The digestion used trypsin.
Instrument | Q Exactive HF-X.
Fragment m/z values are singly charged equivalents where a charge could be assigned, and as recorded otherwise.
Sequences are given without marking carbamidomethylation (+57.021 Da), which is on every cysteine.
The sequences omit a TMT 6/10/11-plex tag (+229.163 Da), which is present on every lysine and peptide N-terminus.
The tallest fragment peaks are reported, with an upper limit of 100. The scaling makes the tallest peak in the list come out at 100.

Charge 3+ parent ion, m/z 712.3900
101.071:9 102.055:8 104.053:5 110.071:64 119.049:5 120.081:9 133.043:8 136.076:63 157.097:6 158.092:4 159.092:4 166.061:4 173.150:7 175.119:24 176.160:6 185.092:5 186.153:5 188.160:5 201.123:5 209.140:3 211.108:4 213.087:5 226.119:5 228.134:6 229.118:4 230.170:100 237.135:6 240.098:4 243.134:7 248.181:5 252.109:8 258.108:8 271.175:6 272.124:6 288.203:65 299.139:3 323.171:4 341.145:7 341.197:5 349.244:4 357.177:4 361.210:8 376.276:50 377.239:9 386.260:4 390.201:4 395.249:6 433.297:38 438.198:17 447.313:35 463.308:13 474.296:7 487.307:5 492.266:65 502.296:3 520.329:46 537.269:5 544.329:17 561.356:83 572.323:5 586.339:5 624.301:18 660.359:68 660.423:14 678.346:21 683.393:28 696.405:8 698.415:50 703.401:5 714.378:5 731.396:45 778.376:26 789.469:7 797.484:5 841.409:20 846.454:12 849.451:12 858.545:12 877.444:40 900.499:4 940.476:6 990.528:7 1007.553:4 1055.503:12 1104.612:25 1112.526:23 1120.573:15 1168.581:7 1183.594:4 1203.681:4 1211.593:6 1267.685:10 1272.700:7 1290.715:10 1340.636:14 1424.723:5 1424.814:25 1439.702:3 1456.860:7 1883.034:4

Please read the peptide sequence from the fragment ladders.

With a charge of 3+, the precursor at m/z 712.3900 amounts to 2134.148 Da as a neutral molecule.

y ladder as read from the C-terminus, with water plus a proton (19.018) as the base:
y1 376.276: +357.258 = K(+229.16)
y2 433.297: +57.021 = G
y3 561.356: +128.059 = Q
y4 660.423: +99.067 = V
y5 789.469: +129.046 = E
Delta mass, final y ion to intact peptide (MH+): 1345.69 = an unresolved gap

b series read N-terminus first; origin at a proton (1.007):
b1 390.201: +389.194 = C(+57.02) with the terminal +229.16
b2 537.269: +147.068 = F
b3 624.301: +87.032 = S
b5 778.376: +154.075 = a gap that fits G + P (order open)
b6 877.444: +99.068 = V
b7 990.528: +113.084 = L/I

The complement of y 789.469 lies 356.17 from b 990.528: an unresolved gap

From these steps alone: CFS{154.075}VL{356.17}EVQGK. L stands for leucine or isoleucine, which have the same mass.

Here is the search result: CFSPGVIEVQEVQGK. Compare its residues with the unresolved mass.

PG accounts for the 154.075 gap (calc. 154.074).
EVQ accounts for the 356.17 gap (calc. 356.170).
Calculated mass 2134.150 Da; observed 2134.148 Da.

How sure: confident
Fragment assignments:
imm. Q	101.071
imm. E	102.055
imm. F	120.081
imm. C(cam)	133.043
intact tag	230.170
int. EVQ	357.177
y(1)	376.276
b(1)	390.201
y(2)	433.297
b(2)	537.269
y(3)-NH3	544.329
y(3)	561.356
b(3)	624.301
y(4)	660.423
b(5)	778.376
y(5)	789.469
a(6)	849.451
b(6)	877.444
y(6)-NH3	900.499
b(7)	990.528